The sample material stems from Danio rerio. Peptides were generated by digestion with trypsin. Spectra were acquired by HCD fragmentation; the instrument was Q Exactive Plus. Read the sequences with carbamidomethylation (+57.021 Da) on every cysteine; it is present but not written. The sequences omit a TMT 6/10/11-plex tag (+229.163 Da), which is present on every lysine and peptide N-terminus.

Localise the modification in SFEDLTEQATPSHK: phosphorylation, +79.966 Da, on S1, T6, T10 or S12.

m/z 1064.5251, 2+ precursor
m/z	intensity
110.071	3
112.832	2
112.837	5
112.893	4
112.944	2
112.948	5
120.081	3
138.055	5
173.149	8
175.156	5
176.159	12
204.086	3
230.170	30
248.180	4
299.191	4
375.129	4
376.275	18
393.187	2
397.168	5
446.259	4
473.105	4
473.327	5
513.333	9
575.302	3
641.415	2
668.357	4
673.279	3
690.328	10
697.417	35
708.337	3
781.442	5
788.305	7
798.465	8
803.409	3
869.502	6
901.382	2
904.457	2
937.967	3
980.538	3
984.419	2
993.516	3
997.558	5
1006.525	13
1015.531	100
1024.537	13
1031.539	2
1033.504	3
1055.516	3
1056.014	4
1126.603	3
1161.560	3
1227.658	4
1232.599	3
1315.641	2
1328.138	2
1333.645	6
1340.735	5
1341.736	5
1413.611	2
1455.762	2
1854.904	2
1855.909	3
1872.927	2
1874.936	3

Fits S1, not T6: b1 at 397.168, b4 at 788.305 and y10 at 1340.735. The site that agrees with b4 at 788.305, y5 at 798.465 and y6 at 869.502 is S1 and not T10. For y4 at 697.417, b4 at 788.305 and y5 at 798.465, S1 gives a match and placement on S12 gives none. The location is S1: S(+79.97)FEDLTEQATPSHK.

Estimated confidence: 0.99
Peaks accounted for: immonium H 110.071 | immonium F 120.081 | intact tag 230.170 | y1 376.275 | b1 397.168 | b2-H3PO4 446.259 | y2 513.333 | b3-H3PO4 575.302 | b3 673.279 | b4-H3PO4 690.328 | y4 697.417 | y5-NH3 781.442 | b4 788.305 | y5 798.465 | b5-H3PO4 803.409 | y6 869.502 | b5 901.382 | b6-H3PO4 904.457 | y7-NH3 980.538 | b6-H2O 984.419 | y7 997.558 | precursor-H3PO4²⁺ 1015.531 | b7-H3PO4 1033.504 | precursor-H2O²⁺ 1055.516 | precursor-NH3²⁺ 1056.014 | y8 1126.603 | b8-H3PO4 1161.560 | y9 1227.658 | b9-H3PO4 1232.599 | b10-H3PO4 1333.645 | y10 1340.735 | y10 13C 1341.736 | b10-H2O 1413.611 | y11 1455.762